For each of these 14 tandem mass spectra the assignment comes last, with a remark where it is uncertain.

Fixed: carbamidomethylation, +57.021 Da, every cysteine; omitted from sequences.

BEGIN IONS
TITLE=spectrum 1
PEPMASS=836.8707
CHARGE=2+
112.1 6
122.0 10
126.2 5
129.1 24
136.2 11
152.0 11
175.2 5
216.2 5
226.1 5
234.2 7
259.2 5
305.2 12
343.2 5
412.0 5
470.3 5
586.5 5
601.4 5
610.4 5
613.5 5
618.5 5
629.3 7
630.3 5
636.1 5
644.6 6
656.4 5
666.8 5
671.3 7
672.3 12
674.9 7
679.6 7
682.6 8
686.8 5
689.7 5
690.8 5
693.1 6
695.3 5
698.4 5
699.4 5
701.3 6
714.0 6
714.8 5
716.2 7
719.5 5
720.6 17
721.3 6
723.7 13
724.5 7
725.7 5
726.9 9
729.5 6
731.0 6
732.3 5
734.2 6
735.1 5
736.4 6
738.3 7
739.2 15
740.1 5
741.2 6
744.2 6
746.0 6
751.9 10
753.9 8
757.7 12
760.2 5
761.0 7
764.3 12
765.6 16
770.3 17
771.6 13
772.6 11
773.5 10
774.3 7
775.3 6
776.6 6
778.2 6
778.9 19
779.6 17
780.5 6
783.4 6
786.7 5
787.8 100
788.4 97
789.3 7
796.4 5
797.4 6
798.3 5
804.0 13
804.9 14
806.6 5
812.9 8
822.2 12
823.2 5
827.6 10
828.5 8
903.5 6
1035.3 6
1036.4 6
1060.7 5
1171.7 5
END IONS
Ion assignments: y1-H2O = 129.1, y2-H2O = 216.2, y2 = 234.2, y3 = 305.2, y6-H3PO4 = 601.4, y7-H3PO4 = 672.3, b12^2+ = 720.6, y7 = 770.3, p-H3PO4^2+ = 787.8, p-H2O^2+ = 827.6, b7 = 903.5, b10-H3PO4 = 1171.7
Match: KEEEEEEAS[Phospho]KVASK, probability 98%

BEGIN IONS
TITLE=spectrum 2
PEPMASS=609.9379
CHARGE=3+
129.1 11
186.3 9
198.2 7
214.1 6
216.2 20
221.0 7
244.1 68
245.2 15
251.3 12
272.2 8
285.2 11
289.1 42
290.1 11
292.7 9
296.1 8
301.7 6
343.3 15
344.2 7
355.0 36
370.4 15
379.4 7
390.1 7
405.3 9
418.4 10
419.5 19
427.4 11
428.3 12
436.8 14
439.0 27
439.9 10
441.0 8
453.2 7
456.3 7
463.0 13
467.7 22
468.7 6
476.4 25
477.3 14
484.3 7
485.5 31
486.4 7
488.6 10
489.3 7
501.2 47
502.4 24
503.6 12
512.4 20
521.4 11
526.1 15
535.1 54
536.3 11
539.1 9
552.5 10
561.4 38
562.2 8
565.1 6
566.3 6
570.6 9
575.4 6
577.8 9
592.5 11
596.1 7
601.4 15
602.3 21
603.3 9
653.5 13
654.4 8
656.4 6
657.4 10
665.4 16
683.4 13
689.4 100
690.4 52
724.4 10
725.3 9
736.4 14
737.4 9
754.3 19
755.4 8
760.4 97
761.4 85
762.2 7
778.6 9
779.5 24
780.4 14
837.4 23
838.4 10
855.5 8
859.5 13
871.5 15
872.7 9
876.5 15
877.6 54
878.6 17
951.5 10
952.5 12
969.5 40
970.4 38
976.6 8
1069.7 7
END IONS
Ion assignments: a1 = 129.1, b4-H3PO4^2+ = 221.0, y4^2+ = 251.3, y2-NH3 = 272.2, b2 = 285.2, y2 = 289.1, y5^2+ = 301.7, b8-H3PO4^2+ = 379.4, b8^2+ = 428.3, y4-NH3 = 484.3, b9^2+ = 485.5, y4 = 501.2, b11-H3PO4^2+ = 521.4, b10^2+ = 535.1, b4 = 539.1, b11-H2O^2+ = 561.4, y5 = 602.3, y5 iso1 = 603.3, b7-H3PO4 = 656.4, b6 = 683.4, y6 = 689.4, y6 iso1 = 690.4, b7 = 754.3, b7 iso1 = 755.4, y7 = 760.4, b16-H3PO4^2+ = 778.6, b8 = 855.5, y8 = 859.5, b9 = 969.5
Match: RQSS[Phospho]GSATNVASTPDNR, probability 60% / RQS[Phospho]SGSATNVASTPDNR, probability 40%
Same sequence; the site is what is uncertain.

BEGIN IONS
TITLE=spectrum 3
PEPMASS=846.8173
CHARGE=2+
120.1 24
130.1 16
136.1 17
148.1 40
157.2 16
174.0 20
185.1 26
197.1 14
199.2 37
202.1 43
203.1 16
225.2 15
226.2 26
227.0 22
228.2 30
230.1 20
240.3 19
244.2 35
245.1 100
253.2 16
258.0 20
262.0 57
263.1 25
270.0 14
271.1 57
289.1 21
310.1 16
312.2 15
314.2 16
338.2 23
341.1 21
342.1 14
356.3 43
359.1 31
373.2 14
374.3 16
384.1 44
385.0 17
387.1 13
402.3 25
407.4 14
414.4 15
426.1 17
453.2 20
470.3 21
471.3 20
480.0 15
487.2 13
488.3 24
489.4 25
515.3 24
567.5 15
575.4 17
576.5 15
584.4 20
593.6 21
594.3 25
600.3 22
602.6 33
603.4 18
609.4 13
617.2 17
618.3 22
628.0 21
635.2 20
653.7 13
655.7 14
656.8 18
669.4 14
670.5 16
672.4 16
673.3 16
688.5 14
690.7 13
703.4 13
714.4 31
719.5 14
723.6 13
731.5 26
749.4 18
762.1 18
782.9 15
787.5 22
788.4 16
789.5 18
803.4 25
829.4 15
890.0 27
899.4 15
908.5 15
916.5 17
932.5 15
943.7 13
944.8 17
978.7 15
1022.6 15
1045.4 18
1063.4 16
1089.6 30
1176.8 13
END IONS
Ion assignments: F immonium = 120.1, y1-H2O = 130.1, y1 = 148.1, b2-NH3 = 185.1, b2 = 202.1, y2-NH3 or y4-NH3^2+ = 245.1, y2 = 262.0, b3-H2O = 271.1, b3 = 289.1, y3-H2O = 373.2, b4 = 402.3, b5 = 515.3, b6-H3PO4 = 584.4, y5-H2O = 617.2, y5 = 635.2, b7-H3PO4 = 731.5, y6 = 749.4, b7 = 829.4, b10-H3PO4 = 1089.6
Match: NSSLLS[Phospho]FDNEDENE, probability 99%

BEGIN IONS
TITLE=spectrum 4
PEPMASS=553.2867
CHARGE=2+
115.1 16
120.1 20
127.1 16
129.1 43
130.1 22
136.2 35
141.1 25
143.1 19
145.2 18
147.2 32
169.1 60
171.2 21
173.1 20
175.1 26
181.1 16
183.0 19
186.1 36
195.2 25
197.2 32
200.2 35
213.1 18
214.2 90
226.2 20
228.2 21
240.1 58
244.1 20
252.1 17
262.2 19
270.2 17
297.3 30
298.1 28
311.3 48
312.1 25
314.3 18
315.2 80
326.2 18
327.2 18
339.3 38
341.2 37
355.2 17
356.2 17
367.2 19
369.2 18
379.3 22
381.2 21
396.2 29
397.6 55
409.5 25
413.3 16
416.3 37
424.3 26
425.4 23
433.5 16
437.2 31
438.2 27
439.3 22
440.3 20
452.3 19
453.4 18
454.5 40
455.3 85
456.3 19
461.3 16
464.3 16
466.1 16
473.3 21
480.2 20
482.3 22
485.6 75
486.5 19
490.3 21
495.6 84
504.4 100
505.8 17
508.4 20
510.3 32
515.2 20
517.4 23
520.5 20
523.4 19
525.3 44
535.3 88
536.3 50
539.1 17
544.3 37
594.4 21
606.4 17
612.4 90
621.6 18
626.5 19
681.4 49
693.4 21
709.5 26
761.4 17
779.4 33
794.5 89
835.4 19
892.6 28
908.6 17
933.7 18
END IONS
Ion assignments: y1-H2O = 129.1, y1 = 147.2, a2 = 186.1, b2-NH3 = 197.2, y2-H2O = 200.2, b2 = 214.2, y3-H2O = 297.3, y3 = 315.2, b3 = 327.2, b4-H3PO4 = 396.2, y4 = 416.3, p-H3PO4^2+ = 504.4, y5 = 515.2, p-H2O^2+ = 544.3, y6 = 612.4, y7-H3PO4 = 681.4, b7-H3PO4 = 693.4, y7 = 779.4, y8-H3PO4 = 794.5, y8 = 892.6, y9-H3PO4 = 908.6
Match: VNLS[Phospho]PVTPAK, probability 99%

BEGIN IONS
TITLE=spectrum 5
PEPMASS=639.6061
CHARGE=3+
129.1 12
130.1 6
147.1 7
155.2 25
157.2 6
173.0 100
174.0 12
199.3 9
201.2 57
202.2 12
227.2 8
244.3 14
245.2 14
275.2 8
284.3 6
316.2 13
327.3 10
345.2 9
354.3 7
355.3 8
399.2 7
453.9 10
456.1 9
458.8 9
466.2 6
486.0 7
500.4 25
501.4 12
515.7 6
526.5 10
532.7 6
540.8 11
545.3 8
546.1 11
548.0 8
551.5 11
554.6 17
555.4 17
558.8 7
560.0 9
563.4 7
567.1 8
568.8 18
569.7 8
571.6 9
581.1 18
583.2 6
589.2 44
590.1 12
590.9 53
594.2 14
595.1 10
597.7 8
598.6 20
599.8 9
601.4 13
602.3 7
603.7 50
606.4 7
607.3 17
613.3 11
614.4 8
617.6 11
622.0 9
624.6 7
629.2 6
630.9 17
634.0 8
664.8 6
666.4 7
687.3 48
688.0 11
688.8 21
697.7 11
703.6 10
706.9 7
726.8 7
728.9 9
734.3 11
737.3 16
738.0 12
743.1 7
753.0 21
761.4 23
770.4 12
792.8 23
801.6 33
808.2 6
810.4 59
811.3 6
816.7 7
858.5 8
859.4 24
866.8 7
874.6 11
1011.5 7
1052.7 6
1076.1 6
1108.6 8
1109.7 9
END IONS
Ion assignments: y1 = 147.1, a2 = 173.0, b2 = 201.2, y2 = 275.2, b3 = 316.2, b9^2+ = 453.9, y4 = 500.4, y10-H3PO4^2+ = 589.2, b16^3+ = 590.9, b11^2+ = 594.2, y5 = 601.4, p-H3PO4^3+ = 607.3, p-H2O^3+ = 634.0, y11^2+ = 687.3, y12^2+ = 737.3, y14^2+ = 801.6, y15-H3PO4^2+ = 810.4, y16-H3PO4^2+ = 874.6, y8 = 1011.5, y9 = 1108.6
Match: AEDGATPS[Phospho]PS[Phospho]NETPKKK, probability 70% / AEDGATPS[Phospho]PSNET[Phospho]PKKK, probability 20% / AEDGAT[Phospho]PSPS[Phospho]NETPKKK, probability 5%
Same sequence; the site is what is uncertain.

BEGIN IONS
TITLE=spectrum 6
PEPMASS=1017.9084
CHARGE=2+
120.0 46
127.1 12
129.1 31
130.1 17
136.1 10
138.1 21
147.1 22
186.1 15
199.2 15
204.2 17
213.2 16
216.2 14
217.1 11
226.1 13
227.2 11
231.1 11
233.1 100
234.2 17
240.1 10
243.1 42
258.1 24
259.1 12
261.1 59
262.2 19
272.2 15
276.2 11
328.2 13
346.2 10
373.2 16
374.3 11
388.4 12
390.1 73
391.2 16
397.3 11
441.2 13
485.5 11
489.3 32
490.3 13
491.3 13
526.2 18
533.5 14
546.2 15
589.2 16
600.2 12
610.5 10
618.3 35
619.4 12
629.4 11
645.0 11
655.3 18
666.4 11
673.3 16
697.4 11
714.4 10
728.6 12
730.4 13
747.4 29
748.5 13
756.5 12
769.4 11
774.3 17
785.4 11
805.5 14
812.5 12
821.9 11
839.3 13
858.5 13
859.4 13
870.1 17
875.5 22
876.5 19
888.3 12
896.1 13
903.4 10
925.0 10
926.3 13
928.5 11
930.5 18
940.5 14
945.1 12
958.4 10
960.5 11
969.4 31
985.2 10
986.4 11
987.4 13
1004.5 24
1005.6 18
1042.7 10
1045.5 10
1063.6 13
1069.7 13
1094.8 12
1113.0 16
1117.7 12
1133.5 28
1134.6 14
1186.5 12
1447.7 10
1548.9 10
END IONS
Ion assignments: y1-H2O = 129.1, y1 = 147.1, a2 = 233.1, b2-H2O = 243.1, y2-H2O = 258.1, b2 = 261.1, y2 = 276.2, y3-NH3 or b3-NH3 = 373.2, y3 or b3 = 390.1, y4 = 489.3, y4 iso1 = 490.3, b4 = 491.3, y5 = 618.3, y5 iso1 = 619.4, y6 = 747.4, y6 iso1 = 748.5, y7 = 875.5, y8 = 1004.5, y8 iso1 = 1005.6, y9 = 1133.5, y9 iso1 = 1134.6
Match: FLETDS[Phospho]EEEQEEVNEK, probability 90% / FLET[Phospho]DSEEEQEEVNEK, probability 5%
Same sequence; the site is what is uncertain.

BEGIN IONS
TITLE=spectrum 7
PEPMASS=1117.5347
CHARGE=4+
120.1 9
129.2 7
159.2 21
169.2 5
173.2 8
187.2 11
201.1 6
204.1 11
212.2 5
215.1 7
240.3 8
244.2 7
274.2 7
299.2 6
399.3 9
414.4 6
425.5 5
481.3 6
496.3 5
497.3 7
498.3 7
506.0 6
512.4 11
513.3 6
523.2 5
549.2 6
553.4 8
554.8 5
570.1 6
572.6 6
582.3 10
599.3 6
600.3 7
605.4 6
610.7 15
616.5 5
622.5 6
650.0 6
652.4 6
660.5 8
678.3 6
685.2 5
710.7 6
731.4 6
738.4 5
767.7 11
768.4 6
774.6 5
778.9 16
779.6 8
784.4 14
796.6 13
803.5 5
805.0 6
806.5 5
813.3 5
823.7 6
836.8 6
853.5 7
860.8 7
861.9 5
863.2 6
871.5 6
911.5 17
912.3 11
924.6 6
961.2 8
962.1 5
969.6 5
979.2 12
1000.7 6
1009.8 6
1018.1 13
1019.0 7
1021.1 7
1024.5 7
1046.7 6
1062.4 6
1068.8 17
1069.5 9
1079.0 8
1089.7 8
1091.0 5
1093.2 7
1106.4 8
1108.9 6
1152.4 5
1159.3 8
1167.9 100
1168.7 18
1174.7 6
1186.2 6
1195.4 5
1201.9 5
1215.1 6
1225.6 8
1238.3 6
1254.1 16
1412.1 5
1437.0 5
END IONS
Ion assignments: F immonium = 120.1, W immonium = 159.2, a2 = 187.2, b2 = 215.1, a3 = 274.2, b4-H2O = 399.3, b6-H2O = 599.3, y11^2+ = 660.5, b7 = 731.4, y21^3+ = 778.9, b8-H2O = 784.4, y14^2+ = 796.6, b9-H2O = 871.5, y16^2+ = 911.5, y25^3+ = 912.3, y17^2+ or b19-H3PO4^2+ = 961.2, y27^3+ = 979.2, y18^2+ = 1018.1, y19^2+ = 1068.8, y21^2+ = 1167.9, y23^2+ = 1254.1
Match: TLSDISNASS[Phospho]SFGWLSLDGDPTTNVTEGSQVPERPPKPFPR, probability 25% / TLSDISNASSS[Phospho]FGWLSLDGDPTTNVTEGSQVPERPPKPFPR, probability 25% / TLSDISNAS[Phospho]SSFGWLSLDGDPTTNVTEGSQVPERPPKPFPR, probability 25% / TLSDIS[Phospho]NASSSFGWLSLDGDPTTNVTEGSQVPERPPKPFPR, probability 10%
Same sequence; the site is what is uncertain.

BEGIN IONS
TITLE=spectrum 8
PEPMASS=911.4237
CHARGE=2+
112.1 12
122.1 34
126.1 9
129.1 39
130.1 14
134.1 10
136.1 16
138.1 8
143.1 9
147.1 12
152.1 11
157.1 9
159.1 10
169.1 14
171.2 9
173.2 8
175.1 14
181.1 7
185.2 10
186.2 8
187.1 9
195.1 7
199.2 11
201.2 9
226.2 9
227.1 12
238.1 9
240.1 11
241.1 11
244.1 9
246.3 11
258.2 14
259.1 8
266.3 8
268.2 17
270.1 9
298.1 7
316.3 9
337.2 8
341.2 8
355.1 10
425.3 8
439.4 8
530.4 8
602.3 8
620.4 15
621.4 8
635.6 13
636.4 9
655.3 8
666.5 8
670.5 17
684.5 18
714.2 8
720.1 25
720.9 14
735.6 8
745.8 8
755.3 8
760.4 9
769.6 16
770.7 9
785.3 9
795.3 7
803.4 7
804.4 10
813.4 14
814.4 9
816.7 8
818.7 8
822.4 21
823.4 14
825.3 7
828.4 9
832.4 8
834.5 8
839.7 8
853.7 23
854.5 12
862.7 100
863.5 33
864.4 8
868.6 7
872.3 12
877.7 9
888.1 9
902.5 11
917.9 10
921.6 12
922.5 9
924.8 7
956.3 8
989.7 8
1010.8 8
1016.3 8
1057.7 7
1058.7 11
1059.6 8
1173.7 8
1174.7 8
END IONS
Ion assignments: y1-H2O = 157.1, a2 = 159.1, b2-H2O = 169.1, y1 = 175.1, b2 = 187.1, y2 = 246.3, a3 = 258.2, b3-H2O = 268.2, y6-H2O = 602.3, y6 = 620.4, b7-H3PO4 = 666.5, y7 = 735.6, b8-H3PO4 = 803.4, y8-H2O = 804.4, y15^2+ = 818.7, y8 = 822.4, y8 iso1 = 823.4, p-H3PO4^2+ = 862.7, y9 = 921.6, y10 = 1058.7, y10 iso1 = 1059.6, y11 = 1173.7
Match: VSVVS[Phospho]PDHVSDSTVSAR, probability 98%

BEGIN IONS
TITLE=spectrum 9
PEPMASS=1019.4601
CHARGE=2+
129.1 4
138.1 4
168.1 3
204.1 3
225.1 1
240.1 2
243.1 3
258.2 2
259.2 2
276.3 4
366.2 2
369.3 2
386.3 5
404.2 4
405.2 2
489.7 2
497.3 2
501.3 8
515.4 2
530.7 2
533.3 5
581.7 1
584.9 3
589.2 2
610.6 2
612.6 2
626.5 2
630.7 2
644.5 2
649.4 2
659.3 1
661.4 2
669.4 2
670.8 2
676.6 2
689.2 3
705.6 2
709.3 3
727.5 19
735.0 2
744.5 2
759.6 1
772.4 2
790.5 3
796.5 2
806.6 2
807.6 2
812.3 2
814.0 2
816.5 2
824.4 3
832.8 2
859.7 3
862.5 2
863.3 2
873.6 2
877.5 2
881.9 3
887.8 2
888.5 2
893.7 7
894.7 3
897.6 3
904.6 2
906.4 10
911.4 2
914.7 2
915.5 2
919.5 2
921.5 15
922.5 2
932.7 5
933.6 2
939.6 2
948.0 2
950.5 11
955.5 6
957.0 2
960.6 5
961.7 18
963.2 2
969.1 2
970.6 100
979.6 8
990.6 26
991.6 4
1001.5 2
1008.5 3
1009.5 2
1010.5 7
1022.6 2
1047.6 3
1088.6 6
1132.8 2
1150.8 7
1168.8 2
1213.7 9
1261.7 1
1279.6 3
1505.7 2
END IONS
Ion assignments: y1-H2O = 129.1, b2 = 276.3, y4 = 501.3, b4-H2O = 515.4, b4 = 533.3, b5-NH3 = 644.5, y6 = 727.5, b6-H2O = 772.4, b6 = 790.5, y7-H3PO4 = 796.5, y8-H3PO4 = 893.7, b15-H3PO4^2+ = 897.6, y15-H3PO4^2+ = 906.4, b7 = 950.5, y15^2+ = 955.5, p-H3PO4^2+ = 970.6, y9-H3PO4 = 990.6, p-H2O^2+ = 1010.5, b8 = 1047.6, y9 = 1088.6, y10-H3PO4 = 1150.8, b10-H3PO4 = 1213.7, y11-H3PO4 = 1279.6
Match: KFQEQECPPS[Phospho]PEPTRK, probability 99%

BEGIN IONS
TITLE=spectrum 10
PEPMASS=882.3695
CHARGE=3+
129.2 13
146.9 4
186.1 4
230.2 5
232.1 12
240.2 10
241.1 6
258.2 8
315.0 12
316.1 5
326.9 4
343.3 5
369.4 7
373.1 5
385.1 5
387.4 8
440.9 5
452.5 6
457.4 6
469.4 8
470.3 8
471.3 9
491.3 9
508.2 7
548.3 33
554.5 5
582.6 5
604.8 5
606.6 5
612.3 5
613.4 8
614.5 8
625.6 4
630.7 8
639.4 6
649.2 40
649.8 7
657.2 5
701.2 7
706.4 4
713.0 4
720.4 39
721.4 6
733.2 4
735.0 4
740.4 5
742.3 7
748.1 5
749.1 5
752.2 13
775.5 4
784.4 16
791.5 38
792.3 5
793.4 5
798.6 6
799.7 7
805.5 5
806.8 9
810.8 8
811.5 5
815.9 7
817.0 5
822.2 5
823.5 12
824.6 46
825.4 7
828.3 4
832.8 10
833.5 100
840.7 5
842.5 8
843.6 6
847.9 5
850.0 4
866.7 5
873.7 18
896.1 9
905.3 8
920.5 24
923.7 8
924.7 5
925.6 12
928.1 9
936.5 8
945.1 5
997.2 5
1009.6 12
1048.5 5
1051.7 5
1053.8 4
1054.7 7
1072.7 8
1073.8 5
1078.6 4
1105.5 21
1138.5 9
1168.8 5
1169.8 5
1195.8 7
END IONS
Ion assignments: b2 = 230.2, y2 = 232.1, b5-H3PO4 = 469.4, y5 = 491.3, y6 = 548.3, y7 = 649.2, b13^2+ = 706.4, y8 = 720.4, y8 iso1 = 721.4, b7 = 752.2, y9 = 791.5, y9 iso1 = 792.3, y10 = 920.5, b17^2+ = 928.1, b9 = 1009.6, y11 = 1048.5, b22-H3PO4^2+ = 1072.7, y12 = 1105.5, b10 = 1138.5
Match: KTS[Phospho]GLGQEQEEGSEGQEAATGSGDGR, probability 85% / KT[Phospho]SGLGQEQEEGSEGQEAATGSGDGR, probability 15%
Same sequence; the site is what is uncertain.

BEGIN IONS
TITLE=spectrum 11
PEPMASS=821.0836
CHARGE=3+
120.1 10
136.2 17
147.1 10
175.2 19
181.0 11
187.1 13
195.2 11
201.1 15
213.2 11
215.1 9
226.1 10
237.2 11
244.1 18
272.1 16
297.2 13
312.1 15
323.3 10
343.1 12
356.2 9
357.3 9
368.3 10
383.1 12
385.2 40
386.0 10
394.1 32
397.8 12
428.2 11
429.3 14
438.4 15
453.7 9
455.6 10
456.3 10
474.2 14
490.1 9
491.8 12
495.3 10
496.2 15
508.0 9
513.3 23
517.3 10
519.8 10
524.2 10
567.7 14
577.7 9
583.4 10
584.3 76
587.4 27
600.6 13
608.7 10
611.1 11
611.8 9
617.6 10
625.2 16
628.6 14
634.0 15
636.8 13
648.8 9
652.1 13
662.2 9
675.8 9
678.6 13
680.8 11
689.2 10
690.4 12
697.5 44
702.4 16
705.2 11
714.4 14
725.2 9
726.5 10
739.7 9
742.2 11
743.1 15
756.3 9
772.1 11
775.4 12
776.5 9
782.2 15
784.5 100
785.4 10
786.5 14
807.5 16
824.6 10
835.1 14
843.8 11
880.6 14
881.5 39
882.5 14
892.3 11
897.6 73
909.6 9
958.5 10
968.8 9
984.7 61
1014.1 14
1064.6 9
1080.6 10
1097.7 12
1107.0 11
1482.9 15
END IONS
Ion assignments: y1 = 175.2, b4-H2O = 343.1, y3-NH3 = 368.3, y3 = 385.2, y3 iso1 = 386.0, b5-H2O = 456.3, b5 = 474.2, y4 = 513.3, y5 = 584.3, b6 = 587.4, b13-H3PO4^2+ = 634.0, b14-H3PO4^2+ = 690.4, y6 = 697.5, b14^2+ = 739.7, y14^2+ = 742.2, y7 = 784.5, y7 iso1 = 785.4, b9-H3PO4 = 881.5, b9-H3PO4 iso1 = 882.5, y8 = 897.6, y9 = 984.7, y10 = 1097.7, y14 = 1482.9
Match: SADSLLS[Phospho]PQPSSNLSLSLAQPLR, probability 90%

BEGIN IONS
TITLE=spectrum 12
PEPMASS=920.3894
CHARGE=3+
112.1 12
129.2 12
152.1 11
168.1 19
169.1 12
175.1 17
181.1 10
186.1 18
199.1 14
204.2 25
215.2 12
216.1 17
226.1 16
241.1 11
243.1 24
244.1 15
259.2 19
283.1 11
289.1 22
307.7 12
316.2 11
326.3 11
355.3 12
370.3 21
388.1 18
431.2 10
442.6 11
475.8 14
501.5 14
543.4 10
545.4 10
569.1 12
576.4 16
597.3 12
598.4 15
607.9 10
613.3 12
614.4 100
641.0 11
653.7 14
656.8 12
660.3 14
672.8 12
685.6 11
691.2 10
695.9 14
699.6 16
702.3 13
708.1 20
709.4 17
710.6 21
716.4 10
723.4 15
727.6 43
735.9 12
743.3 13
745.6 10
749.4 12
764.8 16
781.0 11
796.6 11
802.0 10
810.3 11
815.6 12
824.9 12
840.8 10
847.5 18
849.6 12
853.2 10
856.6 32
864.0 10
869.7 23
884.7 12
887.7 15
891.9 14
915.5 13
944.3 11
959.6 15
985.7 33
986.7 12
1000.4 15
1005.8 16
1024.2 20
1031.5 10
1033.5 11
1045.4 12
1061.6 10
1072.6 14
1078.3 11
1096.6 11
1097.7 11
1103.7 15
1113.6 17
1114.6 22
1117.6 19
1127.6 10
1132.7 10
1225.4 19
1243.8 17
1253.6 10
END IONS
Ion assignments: y1 = 175.1, b2-NH3 = 199.1, b2 = 216.1, y2 or a3 = 289.1, y5 = 614.4, b12-H3PO4^2+ = 660.3, b12^2+ or y6-H2O = 709.4, y6 = 727.6, y7 = 856.6, y8 = 985.7, y8 iso1 = 986.7, y9 = 1114.6, y10 = 1243.8
Match: SQTT[Phospho]TERDSDTDVEEEELPVENR, probability 30% / SQTTTERDS[Phospho]DTDVEEEELPVENR, probability 25% / SQTTT[Phospho]ERDSDTDVEEEELPVENR, probability 25% / SQTTTERDSDT[Phospho]DVEEEELPVENR, probability 5%
Same sequence; the site is what is uncertain.

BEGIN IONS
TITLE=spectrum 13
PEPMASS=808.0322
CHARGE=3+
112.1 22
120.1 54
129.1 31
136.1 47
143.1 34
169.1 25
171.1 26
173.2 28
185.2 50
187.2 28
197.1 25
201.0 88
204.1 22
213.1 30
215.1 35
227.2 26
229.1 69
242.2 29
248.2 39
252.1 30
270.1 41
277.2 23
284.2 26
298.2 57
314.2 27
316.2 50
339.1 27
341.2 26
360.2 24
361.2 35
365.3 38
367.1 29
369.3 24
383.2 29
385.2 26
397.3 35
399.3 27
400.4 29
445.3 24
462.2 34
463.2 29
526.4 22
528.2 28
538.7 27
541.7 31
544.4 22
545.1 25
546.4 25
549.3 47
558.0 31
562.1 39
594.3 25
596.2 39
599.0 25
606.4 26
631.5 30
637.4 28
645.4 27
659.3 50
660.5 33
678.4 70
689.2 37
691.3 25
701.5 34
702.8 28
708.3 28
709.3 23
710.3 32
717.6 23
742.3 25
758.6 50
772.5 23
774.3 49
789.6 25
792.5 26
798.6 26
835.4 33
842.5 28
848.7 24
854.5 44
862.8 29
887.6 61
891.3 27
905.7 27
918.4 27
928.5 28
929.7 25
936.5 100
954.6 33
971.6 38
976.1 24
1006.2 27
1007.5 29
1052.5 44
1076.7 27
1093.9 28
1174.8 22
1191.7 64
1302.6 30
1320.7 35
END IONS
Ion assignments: F immonium = 120.1, y1-H2O = 129.1, b2 = 229.1, y2 = 248.2, b3-H2O = 298.2, b3 = 316.2, y3 = 361.2, y4-NH3 = 445.3, y4 = 462.2, y5 = 549.3, y11^2+ = 645.4, b12-H3PO4^2+ = 659.3, y6 = 678.4, b6 = 691.3, b12^2+ = 708.3, b7 = 792.5, b16-H2O^2+ = 928.5, y8 = 936.5, y9 = 1007.5
Match: VESVFETLVEDS[Phospho]AEEESTLTK, probability 99%

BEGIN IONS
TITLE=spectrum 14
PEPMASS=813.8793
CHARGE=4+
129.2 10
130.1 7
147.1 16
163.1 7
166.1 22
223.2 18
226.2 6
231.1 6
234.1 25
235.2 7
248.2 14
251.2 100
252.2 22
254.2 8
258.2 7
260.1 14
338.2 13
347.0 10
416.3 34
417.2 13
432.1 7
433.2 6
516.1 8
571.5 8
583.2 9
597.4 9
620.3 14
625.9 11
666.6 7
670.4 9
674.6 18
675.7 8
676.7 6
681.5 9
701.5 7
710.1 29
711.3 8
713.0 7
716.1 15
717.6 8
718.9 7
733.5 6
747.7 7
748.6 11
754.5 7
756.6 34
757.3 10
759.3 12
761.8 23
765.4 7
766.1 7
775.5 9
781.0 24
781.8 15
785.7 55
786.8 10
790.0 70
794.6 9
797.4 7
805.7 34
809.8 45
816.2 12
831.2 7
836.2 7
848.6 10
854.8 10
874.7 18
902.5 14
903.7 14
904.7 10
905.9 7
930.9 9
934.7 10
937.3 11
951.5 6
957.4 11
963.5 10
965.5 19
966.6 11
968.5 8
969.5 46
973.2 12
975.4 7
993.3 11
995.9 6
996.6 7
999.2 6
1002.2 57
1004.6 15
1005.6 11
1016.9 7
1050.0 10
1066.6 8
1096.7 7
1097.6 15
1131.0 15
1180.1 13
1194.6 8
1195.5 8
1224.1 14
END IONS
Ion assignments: y1-H2O = 129.2, y1 = 147.1, y3^2+ = 166.1, a2 = 223.2, b2 = 251.2, y2 = 260.1, b3 = 338.2, y11^2+ = 571.5, y16^3+ = 583.2, b6 = 597.4, y8-H2O = 757.3, y8 = 775.5, b8 = 797.4, y15^2+ = 805.7, p-H2O^4+ = 809.8, b16-H3PO4^2+ = 831.2, y23^3+ = 848.6, y17^2+ = 930.9, y10 = 1004.6, y10 iso1 = 1005.6
Match: LHSDSGISVDS[Phospho]QSLHDQQPHTQTASGQALK, probability 45% / LHSDSGISVDSQS[Phospho]LHDQQPHTQTASGQALK, probability 35% / LHSDSGIS[Phospho]VDSQSLHDQQPHTQTASGQALK, probability 15%
Same sequence; the site is what is uncertain.

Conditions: This sample is of Homo sapiens origin. The study tests whether targeted parallel reaction monitoring (PRM) can determine phosphorylation ratios of selected phosphosites (AHNAK, CAMK2D, EIF4B, EGFR) in formalin-fixed paraffin-embedded (FFPE) tissue as well as in fresh frozen (FF) tissue. Normal brain and glioblastoma tissues were processed in parallel as FF and FFPE, with stable isotope labelled peptide spikes and repeated processing and injections to assess reproducibility. The peptides were measured on Orbitrap Fusion Lumos. MS2 resolution: low (0.5 m/z tolerance).